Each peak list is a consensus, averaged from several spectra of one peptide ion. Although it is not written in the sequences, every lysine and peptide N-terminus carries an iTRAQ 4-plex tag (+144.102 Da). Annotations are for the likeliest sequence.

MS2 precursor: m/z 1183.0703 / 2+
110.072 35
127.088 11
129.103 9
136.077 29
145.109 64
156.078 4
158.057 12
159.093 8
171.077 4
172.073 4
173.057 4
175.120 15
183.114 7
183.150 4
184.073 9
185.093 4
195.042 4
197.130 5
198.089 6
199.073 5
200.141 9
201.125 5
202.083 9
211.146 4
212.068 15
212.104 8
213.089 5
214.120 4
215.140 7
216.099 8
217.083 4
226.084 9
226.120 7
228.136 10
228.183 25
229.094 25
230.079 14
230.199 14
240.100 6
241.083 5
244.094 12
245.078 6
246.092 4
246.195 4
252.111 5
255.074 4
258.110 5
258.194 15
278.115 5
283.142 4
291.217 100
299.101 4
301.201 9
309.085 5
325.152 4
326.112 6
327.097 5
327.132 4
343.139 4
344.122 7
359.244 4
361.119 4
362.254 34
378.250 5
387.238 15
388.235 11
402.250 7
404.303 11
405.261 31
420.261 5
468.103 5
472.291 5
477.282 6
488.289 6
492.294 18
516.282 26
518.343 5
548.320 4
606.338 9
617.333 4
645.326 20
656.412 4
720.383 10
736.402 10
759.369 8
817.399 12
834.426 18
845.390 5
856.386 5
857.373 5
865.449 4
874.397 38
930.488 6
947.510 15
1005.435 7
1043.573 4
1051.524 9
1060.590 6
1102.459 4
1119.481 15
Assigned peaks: intact tag (145.109), immonium W (159.093), a1 (230.199), b1 (258.194), y1 (291.217), internal-NNN (343.139), a2 (359.244), internal-NDM (361.119), b2 (387.238), y2-17 (388.235), y2 (405.261), a3 (488.289), y3 (492.294), b3 (516.282), y4 (606.338), a4 (617.333), b4 (645.326), y5 (720.383), b5 (759.369), y6-17 (817.399), y6 (834.426), b6-18 (856.386), b6-17 (857.373), b6 (874.397), y7-17 (930.488), y7 (947.510), b7 (1005.435), y8-17 (1043.573), y8 (1060.590), b8-17 (1102.459), b8 (1119.481)
Ranking:
* IEEENDMNWIINNNSNK	very high, 99%
Modified residues: only the fixed ones
Calculated mass: 2364.1260 Da
Share of listed intensity explained: 47%
Cleavages seen: 16 of 16
Residues whose order the peaks leave open: none

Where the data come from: In terms of species, the sample is from Plasmodium falciparum. Fragmentation method: HCD.